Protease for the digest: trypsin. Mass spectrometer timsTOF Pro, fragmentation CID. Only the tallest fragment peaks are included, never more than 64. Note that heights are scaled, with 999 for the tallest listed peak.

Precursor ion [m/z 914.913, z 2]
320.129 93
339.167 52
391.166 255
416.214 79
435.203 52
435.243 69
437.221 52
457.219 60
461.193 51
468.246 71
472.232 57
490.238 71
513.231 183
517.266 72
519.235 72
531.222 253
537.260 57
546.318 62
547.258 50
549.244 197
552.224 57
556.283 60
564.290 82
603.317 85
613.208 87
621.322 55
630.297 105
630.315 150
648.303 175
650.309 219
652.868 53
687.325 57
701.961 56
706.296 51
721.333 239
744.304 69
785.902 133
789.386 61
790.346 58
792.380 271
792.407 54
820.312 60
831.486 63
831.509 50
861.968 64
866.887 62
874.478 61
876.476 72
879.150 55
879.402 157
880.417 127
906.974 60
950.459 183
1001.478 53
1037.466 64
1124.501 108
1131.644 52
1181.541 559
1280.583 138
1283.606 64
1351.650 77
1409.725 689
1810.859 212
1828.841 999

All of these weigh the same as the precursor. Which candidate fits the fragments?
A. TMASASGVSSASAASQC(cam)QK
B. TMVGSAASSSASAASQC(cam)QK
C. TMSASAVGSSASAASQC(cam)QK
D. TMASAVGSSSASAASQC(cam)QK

Chosen: C (TMSASAVGSSASAASQC(cam)QK). Matched b and y fragment ions: 10 for A, 8 for B, 14 for C and 8 for D.

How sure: high
Interpreted peaks:
b3 320.129
b4 391.166
y3 435.203
y10(2+) 519.235
b6-H2O 531.222
b6 549.244
b7-H2O 630.297
b7 648.303
b8-H2O 687.325
y6 721.333
y17-NH3(2+) 790.346
y7 792.380
b10 879.402
y9 950.459
b12 1037.466
y11 1124.501
y12 1181.541
y13 1280.583
y14 1351.650